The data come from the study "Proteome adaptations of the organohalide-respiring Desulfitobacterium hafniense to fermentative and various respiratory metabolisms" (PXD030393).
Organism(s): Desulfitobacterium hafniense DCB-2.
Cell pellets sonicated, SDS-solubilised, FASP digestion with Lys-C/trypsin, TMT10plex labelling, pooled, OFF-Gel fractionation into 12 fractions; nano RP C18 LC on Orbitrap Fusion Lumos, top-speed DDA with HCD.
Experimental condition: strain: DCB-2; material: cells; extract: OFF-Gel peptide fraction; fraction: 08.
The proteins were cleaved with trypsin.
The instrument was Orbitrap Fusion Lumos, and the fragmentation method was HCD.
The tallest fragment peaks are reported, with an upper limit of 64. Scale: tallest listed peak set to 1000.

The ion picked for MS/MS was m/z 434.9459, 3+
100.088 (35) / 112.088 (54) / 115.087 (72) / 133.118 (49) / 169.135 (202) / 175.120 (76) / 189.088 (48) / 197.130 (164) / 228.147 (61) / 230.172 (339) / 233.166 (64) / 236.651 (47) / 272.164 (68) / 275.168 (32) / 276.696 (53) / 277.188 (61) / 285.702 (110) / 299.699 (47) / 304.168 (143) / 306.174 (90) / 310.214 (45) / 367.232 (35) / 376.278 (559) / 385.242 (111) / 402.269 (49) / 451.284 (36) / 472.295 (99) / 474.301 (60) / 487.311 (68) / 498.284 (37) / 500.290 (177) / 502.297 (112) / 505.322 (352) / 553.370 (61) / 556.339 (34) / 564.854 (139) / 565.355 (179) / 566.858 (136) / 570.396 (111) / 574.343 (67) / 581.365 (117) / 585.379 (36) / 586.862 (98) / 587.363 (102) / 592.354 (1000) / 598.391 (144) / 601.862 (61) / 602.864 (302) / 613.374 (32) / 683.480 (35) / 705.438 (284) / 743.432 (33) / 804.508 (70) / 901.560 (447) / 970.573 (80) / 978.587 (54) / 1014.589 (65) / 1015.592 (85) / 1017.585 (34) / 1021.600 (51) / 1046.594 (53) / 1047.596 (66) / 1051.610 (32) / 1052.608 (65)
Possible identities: no confident match
Precursor neutral mass: 1301.816 Da